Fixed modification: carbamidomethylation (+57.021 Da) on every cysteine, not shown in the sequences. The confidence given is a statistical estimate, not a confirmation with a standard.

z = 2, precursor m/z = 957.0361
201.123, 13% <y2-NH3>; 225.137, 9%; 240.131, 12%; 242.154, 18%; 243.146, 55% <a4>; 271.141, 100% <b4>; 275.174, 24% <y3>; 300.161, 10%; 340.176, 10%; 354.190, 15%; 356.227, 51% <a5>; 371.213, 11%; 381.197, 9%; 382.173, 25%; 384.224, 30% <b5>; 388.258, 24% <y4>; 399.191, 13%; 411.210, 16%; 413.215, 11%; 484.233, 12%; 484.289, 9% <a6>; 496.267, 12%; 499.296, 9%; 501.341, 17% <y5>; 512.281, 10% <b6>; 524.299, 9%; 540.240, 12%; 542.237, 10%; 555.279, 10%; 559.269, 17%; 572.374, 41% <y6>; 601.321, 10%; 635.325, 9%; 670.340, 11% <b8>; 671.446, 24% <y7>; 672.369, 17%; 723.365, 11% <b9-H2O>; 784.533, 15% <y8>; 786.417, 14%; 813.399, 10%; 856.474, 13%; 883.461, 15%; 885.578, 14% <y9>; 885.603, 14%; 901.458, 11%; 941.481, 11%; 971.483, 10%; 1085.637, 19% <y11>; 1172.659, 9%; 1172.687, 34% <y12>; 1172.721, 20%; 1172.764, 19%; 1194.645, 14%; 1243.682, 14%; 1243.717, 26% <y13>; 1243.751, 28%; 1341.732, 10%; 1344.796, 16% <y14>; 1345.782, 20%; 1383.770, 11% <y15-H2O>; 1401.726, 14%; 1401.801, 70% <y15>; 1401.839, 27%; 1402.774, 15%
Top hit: GGGVIQGTASEATLVALLGAK (99%)
PTMs: none
Calculated mass: 1912.0629 Da
Error: -2.8 ppm
Matched intensity: 52%
Bond coverage: 14 of 20
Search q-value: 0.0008
Measured neutral mass: 1912.058 Da

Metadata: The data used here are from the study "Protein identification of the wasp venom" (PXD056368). Sample conditions: organism: Vespa mandarinia; material: venom sac (female wasp); extract: acetone-precipitated protein, SDS-PAGE in-gel tryptic digest. The sample was digested using trypsin. Mass spectrometer used: TripleTOF 5600+.